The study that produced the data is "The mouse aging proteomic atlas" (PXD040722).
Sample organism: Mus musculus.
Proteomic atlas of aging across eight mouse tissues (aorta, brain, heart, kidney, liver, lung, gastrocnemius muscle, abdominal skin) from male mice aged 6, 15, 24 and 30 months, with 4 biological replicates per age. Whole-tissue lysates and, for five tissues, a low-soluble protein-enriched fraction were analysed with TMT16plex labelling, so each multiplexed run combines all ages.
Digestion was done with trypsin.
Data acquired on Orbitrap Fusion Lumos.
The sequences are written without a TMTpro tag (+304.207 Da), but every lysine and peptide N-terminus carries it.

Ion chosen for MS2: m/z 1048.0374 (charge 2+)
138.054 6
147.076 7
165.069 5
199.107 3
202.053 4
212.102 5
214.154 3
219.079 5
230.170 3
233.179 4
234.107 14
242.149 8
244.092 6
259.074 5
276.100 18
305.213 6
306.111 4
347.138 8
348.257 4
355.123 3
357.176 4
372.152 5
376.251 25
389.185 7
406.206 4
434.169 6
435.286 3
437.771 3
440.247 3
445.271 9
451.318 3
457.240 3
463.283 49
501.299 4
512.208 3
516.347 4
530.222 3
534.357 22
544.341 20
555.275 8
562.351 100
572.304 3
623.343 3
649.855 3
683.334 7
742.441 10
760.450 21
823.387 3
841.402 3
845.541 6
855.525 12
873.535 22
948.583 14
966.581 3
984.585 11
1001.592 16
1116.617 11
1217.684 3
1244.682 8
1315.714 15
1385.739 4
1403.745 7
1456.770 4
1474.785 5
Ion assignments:
| m/z | ion |
|---|---|
| 147.076 | y1 |
| 234.107 | y2 |
| 376.251 | b1 |
| 463.283 | b2 |
| 562.351 | b3 |
| 760.450 | b5 |
| 873.535 | b6 |
| 1001.592 | b7 |
| 1116.617 | b8 |
| 1244.682 | b9 |
| 1315.714 | b10 |
| 457.240 | y4-H2O |
| 445.271 | b2-H2O |
| 544.341 | b3-H2O |
| 742.441 | b5-H2O |
| 855.525 | b6-H2O |
| 348.257 | a1 |
| 435.286 | a2 |
| 534.357 | a3 |
| 845.541 | a6 |
| 199.107 | int. PT |
| 214.154 | int. IQ-CO |
| 219.079 | int. AM(ox) |
| 242.149 | int. IQ |
| 244.092 | int. QD |
| 276.100 | int. M(ox)Q |
| 306.111 | int. SAM(ox) |
| 347.138 | int. AM(ox)Q |
| 357.176 | int. IQD |
| 372.152 | int. QDQ |
| 389.185 | int. M(ox)QL |
| 434.169 | int. SAM(ox)Q |
| 440.247 | int. PTIQ |
| 555.275 | int. PTIQD |
| 683.334 | int. PTIQDQ |
| 305.213 | cleaved tag |
ID: ASVPTIQDQASAM(ox)QLSQ (prob. 0.99)
PTMs: oxidation on M13
Molecular formula: C81[13C]7H148N22[15N]2O32S
Monoisotopic mass: 2094.0588 Da
Mass error: +0.7 ppm
Share of listed intensity explained: 79%